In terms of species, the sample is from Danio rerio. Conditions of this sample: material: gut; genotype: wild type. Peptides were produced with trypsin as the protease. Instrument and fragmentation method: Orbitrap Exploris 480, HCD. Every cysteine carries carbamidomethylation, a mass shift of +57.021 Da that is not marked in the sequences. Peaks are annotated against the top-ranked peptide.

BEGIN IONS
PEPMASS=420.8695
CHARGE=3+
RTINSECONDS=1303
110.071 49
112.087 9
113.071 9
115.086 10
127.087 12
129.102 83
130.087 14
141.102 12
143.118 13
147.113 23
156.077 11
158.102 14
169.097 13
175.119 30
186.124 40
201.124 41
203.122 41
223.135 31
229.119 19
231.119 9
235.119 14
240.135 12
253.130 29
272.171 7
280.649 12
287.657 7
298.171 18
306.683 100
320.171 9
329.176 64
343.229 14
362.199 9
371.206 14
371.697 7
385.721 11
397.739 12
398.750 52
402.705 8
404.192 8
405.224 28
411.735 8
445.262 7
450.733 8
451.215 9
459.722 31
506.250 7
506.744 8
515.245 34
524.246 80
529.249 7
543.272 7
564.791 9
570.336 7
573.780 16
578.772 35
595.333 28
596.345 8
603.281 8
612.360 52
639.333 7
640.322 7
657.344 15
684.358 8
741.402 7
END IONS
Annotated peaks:
175.119 → y1
445.262 → y3
223.135 → y3++
287.657 → y4++
402.705 → y6++
459.722 → y7++
524.246 → y8++
573.780 → y9++
451.215 → y7-NH3++
515.245 → y8-H2O++
186.124 → a2
112.087 → Imm-R-NH3
Proposed peptides:
1) NVENTEENRR, near certain, 99%
Modifications: none
Theoretical neutral mass: 1259.5854 Da
Error: +1.0 ppm
Backbone bonds with an ion: 7 of 9
Protein: Fructose-bisphosphate aldolase B (aldob, Q8JH71)
Residues: 48-57
Taxon: Danio rerio
Measured neutral mass: 1259.587 Da
Termini: one end was not made by the enzyme